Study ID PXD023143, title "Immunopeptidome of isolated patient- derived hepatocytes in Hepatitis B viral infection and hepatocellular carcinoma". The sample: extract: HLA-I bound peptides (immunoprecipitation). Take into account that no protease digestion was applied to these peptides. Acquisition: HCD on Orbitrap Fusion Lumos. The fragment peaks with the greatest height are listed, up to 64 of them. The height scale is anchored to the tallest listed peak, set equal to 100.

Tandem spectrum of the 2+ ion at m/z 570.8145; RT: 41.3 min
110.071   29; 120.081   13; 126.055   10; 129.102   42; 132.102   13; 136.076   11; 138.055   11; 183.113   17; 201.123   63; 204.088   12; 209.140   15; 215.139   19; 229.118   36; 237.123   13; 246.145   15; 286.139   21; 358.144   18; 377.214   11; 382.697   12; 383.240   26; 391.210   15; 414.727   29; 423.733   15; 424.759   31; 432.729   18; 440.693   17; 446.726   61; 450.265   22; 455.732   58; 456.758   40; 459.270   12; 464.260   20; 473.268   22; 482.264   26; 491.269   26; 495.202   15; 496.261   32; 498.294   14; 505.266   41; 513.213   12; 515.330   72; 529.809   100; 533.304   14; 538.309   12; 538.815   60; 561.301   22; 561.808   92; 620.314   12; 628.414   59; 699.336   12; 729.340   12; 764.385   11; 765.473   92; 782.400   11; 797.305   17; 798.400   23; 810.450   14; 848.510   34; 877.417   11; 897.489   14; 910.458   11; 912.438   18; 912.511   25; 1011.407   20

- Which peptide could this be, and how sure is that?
  EVM(+15.99)HIRQVL (99%)

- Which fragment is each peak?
  110.071 → imm H
132.102 → y(1)
201.123 → a(2)
229.118 → b(2)
358.144 → b(3)-H2O
382.697 → b(6)-H2O 2+
383.240 → y(6) 2+
424.759 → y(7)-CH4SO 2+
446.726 → b(7)-H2O 2+
455.732 → b(7) 2+
456.758 → y(7) 2+
495.202 → b(4)-H2O
496.261 → b(8)-H2O 2+
505.266 → b(8) 2+
513.213 → b(4)
515.330 → y(4)
538.815 → parent-CH4SO 2+
561.808 → parent-H2O 2+
628.414 → y(5)
764.385 → b(6)-H2O
765.473 → y(6)
782.400 → b(6)
848.510 → y(7)-CH4SO
910.458 → b(7)
912.511 → y(7)